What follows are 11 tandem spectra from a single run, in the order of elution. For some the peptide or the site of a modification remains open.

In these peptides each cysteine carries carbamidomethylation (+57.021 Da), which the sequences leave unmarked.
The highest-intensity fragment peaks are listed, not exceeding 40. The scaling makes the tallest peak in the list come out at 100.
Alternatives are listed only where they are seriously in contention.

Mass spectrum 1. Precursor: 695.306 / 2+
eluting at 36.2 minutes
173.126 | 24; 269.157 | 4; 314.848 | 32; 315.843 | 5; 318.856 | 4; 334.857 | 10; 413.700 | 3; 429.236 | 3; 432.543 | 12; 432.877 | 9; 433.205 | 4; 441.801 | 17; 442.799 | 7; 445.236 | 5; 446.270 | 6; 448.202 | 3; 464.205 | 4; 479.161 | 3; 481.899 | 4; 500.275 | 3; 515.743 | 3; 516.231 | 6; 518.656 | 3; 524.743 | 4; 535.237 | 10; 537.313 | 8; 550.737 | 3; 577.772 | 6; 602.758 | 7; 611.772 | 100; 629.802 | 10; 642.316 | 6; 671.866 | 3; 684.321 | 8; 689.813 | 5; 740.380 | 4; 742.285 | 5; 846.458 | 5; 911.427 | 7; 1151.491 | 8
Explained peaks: no assignments
Top hit: no reliable match

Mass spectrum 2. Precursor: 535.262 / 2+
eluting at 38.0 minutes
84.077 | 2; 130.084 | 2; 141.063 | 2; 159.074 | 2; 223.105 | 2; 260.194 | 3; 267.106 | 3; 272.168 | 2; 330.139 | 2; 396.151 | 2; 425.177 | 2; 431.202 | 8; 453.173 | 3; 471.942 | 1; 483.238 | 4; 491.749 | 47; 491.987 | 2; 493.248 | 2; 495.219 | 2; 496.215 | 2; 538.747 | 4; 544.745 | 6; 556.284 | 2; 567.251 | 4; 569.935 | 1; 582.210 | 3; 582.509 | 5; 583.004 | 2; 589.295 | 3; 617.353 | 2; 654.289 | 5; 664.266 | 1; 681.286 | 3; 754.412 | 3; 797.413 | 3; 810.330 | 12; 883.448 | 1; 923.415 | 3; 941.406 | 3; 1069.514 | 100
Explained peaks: y2 260.194, y5 617.353, y6 754.412, y7 883.448, b4 453.173, b6 681.286, b7 810.330, b8 923.415, y1-NH3 130.084, a2 159.074, a4 425.177, precursor 1069.514
Top hit: GEEHEVEIK
How sure: strong, 90%

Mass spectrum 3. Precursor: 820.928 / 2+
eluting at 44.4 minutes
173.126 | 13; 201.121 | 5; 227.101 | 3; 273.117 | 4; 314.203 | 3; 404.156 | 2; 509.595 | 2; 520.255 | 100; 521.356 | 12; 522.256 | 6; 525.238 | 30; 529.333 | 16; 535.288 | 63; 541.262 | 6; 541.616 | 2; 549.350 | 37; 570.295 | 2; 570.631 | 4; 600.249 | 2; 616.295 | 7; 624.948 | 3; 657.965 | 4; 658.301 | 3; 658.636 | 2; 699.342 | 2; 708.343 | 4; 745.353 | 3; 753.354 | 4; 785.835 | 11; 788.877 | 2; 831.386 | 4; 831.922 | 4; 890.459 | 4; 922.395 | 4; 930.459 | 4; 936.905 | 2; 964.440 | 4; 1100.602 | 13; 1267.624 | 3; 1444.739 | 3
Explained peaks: y8 890.459, y10 1100.602, y13 1444.739, b5 541.262, b12 1267.624
Top hit: PVTNEPIGTTEQNLK
How sure: weak, 55%

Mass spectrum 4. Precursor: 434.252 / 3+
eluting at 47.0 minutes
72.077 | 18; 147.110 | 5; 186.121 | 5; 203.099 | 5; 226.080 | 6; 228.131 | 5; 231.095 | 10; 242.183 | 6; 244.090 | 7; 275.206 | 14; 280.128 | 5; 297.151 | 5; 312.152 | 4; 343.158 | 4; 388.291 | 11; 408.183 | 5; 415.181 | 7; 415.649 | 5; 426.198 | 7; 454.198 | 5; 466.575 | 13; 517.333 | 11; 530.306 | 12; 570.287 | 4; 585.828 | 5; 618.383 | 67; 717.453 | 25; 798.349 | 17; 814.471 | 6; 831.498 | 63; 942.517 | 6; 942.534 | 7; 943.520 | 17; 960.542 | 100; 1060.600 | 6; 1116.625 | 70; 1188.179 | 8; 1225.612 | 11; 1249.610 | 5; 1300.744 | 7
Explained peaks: y1 147.110, y2 275.206, y3 388.291, y4 517.333, y5 618.383, y6 717.453, y7 831.498, y8 960.542, y9^2 530.306, y10 1116.625, y7-NH3 814.471, y8-H2O 942.517, y8-NH3 943.520, y11-NH3^2 585.828, precursor 1300.744, int. VEN 343.158
Top hit: LAGVENVTELKK
How sure: very strong, 99%

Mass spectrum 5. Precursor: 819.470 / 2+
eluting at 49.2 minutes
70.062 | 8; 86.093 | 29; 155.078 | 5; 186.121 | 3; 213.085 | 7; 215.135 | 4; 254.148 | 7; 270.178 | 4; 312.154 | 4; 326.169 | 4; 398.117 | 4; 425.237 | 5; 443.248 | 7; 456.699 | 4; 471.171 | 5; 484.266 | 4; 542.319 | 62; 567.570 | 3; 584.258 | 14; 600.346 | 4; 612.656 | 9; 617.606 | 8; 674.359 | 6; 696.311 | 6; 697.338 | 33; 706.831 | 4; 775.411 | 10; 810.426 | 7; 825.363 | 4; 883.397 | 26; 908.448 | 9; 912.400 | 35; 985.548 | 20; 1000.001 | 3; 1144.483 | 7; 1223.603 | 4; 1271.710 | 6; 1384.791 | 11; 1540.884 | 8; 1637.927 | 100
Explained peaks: y7 674.359, y8 775.411, y10 985.548, y13 1271.710, y14 1384.791, y16 1540.884, b3 254.148, y10-H2O^2 484.266, precursor 1637.927
Top hit: PGVITGKPLTLGGSQGR
How sure: strong, 90%

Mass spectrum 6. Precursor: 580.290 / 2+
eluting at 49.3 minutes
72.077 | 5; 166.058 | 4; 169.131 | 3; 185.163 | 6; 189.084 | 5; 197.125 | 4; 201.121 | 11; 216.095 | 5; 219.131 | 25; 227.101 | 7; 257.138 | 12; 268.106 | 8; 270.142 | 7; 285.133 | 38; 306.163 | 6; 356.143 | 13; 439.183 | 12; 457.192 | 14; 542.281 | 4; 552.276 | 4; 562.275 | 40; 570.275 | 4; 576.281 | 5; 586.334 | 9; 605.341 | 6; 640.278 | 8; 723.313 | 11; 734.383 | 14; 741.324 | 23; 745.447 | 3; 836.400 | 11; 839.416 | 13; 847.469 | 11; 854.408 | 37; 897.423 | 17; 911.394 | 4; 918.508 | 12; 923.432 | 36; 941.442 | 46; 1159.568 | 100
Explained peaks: y2 219.131, y3 306.163, b2 285.133, b5 640.278, b6 741.324, b7 854.408, b8 941.442, y2-H2O 201.121, b6-H2O 723.313, b7-H2O 836.400, b8-H2O 923.432, a2 257.138, precursor 1159.568, int. PEET 457.192
Top hit: FHPEETLSTV
How sure: strong, 90%

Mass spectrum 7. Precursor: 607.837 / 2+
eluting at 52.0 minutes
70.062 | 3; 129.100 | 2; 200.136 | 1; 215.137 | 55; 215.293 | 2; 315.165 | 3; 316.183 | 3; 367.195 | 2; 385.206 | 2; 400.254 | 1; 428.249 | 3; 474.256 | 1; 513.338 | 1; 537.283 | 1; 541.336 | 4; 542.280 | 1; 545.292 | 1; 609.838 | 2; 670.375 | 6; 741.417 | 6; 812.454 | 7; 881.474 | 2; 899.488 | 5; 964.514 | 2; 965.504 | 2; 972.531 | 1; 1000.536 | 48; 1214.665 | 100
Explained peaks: y2 215.137, y3 316.183, y5 474.256, y6 545.292, b2 200.136, b3 315.165, b4 428.249, b5 541.336, b6 670.375, b7 741.417, b8 812.454, b9 899.488, b10 1000.536, y4-H2O 385.206, b9-H2O 881.474, a4 400.254, a5 513.338, a10 972.531, precursor 1214.665
Top hit: AKDILEAASTPV
How sure: very strong, 99%

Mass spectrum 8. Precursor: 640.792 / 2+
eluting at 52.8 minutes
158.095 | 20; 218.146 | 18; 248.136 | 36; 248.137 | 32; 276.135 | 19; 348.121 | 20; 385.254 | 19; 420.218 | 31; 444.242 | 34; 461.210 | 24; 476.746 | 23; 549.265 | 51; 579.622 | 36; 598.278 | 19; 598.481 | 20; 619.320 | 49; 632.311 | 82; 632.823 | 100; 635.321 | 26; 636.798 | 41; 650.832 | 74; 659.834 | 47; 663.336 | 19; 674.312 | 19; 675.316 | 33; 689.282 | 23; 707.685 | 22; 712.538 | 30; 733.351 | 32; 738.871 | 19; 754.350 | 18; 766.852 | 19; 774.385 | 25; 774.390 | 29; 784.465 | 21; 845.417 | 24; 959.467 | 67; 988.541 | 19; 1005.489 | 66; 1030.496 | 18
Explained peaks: b7 754.350
Top hit: VGMTHVEMVDY
How sure: weak, 45%

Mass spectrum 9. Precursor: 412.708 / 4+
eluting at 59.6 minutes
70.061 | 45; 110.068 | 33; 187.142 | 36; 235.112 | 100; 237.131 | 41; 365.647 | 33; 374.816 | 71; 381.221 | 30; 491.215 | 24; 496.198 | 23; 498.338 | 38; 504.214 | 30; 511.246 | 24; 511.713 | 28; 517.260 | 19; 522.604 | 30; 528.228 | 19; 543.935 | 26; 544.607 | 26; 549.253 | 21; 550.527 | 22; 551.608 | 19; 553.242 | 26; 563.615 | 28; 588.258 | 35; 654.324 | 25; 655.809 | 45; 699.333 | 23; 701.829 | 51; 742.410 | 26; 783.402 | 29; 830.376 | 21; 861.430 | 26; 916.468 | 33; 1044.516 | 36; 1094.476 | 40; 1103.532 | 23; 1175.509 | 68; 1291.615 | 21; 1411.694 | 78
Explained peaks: no assignments
Top hit: none found

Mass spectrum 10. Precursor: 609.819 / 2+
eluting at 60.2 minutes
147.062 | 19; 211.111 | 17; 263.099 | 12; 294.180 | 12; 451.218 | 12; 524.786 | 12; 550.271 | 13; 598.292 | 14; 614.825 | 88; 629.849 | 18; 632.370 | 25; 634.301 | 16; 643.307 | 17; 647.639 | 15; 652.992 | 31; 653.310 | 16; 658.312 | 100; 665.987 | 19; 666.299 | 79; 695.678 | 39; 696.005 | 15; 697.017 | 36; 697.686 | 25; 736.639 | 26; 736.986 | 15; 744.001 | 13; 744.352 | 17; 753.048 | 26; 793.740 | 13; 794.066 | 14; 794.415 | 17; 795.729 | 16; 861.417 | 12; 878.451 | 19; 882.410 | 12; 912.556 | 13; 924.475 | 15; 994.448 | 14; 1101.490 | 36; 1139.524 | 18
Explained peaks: b9 924.475
Top hit: QALLNPEGTIY
How sure: weak, 45%

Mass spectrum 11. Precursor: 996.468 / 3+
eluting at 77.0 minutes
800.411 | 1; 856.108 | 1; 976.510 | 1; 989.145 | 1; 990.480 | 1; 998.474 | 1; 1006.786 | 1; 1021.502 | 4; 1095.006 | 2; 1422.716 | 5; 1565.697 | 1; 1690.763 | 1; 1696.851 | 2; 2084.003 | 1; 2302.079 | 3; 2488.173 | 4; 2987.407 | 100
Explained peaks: y12 1422.716, y20^2 1095.006, y21 2302.079, y22 2488.173, b15 1565.697, precursor-H2O^3 990.480, precursor 2987.407
Top hit: ANNSLWITTSPGDDAPEEFYAVIETPK with a sodium ion in place of a proton (+21.982 Da) (unlocalised)
How sure: weak, 40%

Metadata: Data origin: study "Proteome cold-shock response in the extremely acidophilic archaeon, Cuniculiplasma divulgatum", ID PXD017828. Sample organism: Cuniculiplasma divulgatum. Recorded for this sample: strain: S5 (JCM 30642T); material: cells; medium: modified DSMZ medium 88. The protease here was trypsin.